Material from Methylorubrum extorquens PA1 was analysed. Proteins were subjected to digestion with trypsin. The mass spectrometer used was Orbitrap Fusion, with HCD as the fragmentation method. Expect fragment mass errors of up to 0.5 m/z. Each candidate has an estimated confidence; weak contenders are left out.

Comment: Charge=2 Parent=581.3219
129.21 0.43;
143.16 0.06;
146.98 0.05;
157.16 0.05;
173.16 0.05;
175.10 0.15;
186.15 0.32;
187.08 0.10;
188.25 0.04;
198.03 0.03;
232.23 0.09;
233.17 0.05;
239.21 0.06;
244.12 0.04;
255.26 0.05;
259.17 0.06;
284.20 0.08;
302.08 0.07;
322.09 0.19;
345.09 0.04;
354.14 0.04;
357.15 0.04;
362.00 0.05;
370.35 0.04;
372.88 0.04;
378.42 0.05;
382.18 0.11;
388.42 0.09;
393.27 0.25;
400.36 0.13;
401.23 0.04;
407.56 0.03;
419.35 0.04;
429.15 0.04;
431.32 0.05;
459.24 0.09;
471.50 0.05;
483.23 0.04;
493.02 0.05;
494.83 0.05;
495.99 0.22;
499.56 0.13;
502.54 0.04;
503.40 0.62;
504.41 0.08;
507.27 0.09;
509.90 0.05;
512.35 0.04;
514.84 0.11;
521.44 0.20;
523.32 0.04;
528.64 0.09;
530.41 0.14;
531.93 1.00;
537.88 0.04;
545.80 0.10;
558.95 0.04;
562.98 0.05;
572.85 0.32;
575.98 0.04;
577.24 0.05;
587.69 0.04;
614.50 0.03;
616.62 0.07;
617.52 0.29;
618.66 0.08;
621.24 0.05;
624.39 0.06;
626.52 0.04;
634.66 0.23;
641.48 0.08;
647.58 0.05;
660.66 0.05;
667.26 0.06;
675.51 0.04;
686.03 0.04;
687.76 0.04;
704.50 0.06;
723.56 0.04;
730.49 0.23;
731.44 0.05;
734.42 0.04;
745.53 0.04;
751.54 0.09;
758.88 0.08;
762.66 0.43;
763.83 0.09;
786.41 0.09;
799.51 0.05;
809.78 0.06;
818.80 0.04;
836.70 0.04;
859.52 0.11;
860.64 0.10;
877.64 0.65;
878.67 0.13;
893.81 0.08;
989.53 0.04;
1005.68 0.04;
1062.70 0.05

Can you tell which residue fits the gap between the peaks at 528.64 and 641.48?
The interval measures 112.84 and matches leucine or isoleucine (L/I), residue mass 113.08.

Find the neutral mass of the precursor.
1160.629 Da; that is (m/z − 1.00728) times 2.

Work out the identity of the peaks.
y(1) = 175.10; y(2) = 322.09; y(3) = 393.27; y(4) = 521.44; y(5) = 634.66; y(6) = 762.66; y(7) = 877.64; y(8) = 1005.68; y(9) = 1062.70; y(9)²⁺ = 531.93; b(4) = 400.36; b(5) = 528.64; b(6) = 641.48; y(5)-NH3 = 617.52; y(6)-NH3 = 745.53; y(7)-H2O = 859.52; b(6)-NH3 = 624.39; b(7)-H2O = 751.54; a(2) = 129.21; y(6)²⁺ or b(4)-H2O = 382.18; y(4)-H2O or y(8)²⁺ = 503.40; b(4) isotope = 401.23; y(5)-NH3 isotope = 618.66; y(6) isotope = 763.83; y(7) isotope = 878.67

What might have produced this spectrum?
VGKDQLQAFR
Chance of being right: 99%

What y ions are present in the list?
y1, y2, y3, y4, y5, y6, y7, y8 and y9.

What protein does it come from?
Outer membrane protein assembly factor BamA (bamA, A0A2N9ASX0), residues 848 to 857.

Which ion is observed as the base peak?
m/z 531.93 = y(9)²⁺; the last 9 residues (GKDQLQAFR), charge 2+.

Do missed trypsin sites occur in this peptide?
The count is 1, after K3.